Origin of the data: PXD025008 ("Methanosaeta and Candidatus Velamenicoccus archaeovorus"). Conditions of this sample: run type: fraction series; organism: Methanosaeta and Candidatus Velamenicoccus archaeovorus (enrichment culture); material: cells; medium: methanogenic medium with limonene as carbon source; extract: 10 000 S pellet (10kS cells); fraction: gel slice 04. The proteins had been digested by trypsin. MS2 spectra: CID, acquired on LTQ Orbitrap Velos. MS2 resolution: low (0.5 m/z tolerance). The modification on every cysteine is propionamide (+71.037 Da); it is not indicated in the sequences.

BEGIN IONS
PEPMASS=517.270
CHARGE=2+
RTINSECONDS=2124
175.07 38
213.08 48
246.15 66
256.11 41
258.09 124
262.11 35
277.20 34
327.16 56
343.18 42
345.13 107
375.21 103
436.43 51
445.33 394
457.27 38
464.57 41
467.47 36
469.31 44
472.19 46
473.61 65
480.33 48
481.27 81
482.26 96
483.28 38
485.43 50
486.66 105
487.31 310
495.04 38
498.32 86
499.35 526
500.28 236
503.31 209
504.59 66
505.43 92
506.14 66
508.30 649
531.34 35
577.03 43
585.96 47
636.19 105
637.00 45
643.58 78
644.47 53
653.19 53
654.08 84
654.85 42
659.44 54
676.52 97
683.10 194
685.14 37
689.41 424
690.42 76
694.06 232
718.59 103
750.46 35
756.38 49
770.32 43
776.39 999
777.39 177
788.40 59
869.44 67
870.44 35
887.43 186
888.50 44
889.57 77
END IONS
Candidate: SGLSWQEVK
Posterior probability: 0.99
Modifications: none
Chemical formula: C46H72N12O15
Precursor neutral mass: 1032.525 Da
Residues whose order the peaks leave open: S1-G2
Explained peaks: y2 at 246.15, b3 at 258.09, b4-H2O at 327.16, b4 at 345.13, y3 at 375.21, y7++ at 445.33, y4 at 503.31, parent-H2O++ at 508.30, b5 at 531.34, b6 at 659.44, y5 at 689.41, y5 iso1 at 690.42, b7-H2O at 770.32, y6 at 776.39, y6 iso1 at 777.39, b7 at 788.40, b8-H2O at 869.44, b8 at 887.43, b8 iso1 at 888.50, y7 at 889.57